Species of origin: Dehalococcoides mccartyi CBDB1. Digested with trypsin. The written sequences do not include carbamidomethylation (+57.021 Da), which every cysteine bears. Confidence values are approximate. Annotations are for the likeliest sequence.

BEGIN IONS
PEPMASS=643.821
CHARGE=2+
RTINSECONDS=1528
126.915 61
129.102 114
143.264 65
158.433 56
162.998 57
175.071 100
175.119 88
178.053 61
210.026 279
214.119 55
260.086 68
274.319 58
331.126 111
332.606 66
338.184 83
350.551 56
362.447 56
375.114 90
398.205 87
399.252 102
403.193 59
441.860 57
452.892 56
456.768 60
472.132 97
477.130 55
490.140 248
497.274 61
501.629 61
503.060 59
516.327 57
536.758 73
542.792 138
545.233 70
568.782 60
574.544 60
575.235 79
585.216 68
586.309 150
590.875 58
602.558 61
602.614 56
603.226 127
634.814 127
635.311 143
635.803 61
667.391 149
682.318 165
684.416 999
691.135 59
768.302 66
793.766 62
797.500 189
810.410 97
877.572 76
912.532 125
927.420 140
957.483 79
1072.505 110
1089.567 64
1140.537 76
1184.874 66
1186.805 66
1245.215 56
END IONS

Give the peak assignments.
129.102 y1-H2O+, 175.071 a2+, 214.119 internal VN, 260.086 b3+, 375.114 b4+, 399.252 y7++, 456.768 y8++, 472.132 b5-H2O+, 490.140 b5+, 516.327 y4+, 542.792 y10++, 575.235 a6+, 585.216 b6-H2O+, 586.309 y11++, 603.226 b6+, 634.814 parent-H2O++, 635.311 parent-NH3++, 667.391 y6-NH3+, 684.416 y6+, 797.500 y7+, 912.532 y8+, 927.420 b9+, 1140.537 b11+

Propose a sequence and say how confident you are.
DSGDDLPARVNK [0.99]

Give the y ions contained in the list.
y4, y6, y7, y8, y10 and y11.

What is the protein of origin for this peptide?
DNA-directed RNA polymerase subunit beta (rpoB, Q3ZX01), residues 865 to 876.

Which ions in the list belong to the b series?
b3, b4, b5, b6, b9 and b11.